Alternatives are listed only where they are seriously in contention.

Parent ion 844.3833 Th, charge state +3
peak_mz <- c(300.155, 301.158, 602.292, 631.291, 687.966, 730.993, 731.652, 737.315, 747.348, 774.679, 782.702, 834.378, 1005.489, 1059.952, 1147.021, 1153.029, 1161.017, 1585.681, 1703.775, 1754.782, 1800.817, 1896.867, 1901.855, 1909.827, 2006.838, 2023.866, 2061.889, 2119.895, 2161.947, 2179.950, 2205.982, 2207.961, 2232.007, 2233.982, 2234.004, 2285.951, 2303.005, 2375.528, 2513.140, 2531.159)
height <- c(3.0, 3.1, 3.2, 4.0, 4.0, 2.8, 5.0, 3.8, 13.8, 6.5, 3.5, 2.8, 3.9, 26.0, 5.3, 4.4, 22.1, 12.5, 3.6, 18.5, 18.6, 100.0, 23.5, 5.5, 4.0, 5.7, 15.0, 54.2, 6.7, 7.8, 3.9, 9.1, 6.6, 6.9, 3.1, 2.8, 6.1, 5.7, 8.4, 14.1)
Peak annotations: 747.35 is y7, 1754.78 is y17, 1901.86 is y18, 2061.89 is y19, 1059.95 is y20^2, 2232.01 is y21, 300.16 is b3, 834.38 is b8
Sequence: GELLGC[Carbamidomethyl]FGLTEPNHGSDPGGMETR, 0.90
Mods: carbamidomethylation on C6
Calculated mass: 2530.1217 Da
Precursor error: +2.5 ppm
Intensity explained: 24%
Organism: Mus musculus
Precursor neutral mass: 2530.128 Da
Order taken from the database: G1-L3, L9-D17, P18-R24

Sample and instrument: Sampled organism(s): Mus musculus. Recorded for this sample: material: sperm from caudal epididymis; time: 8 weeks old; multiplexed genotypes: Tmem232 knockout and wild type. The digesting enzyme was trypsin. Instrument | timsTOF Pro. Peaks come from MaxQuant's processed lists, in which most multiply charged fragments are given as 1+.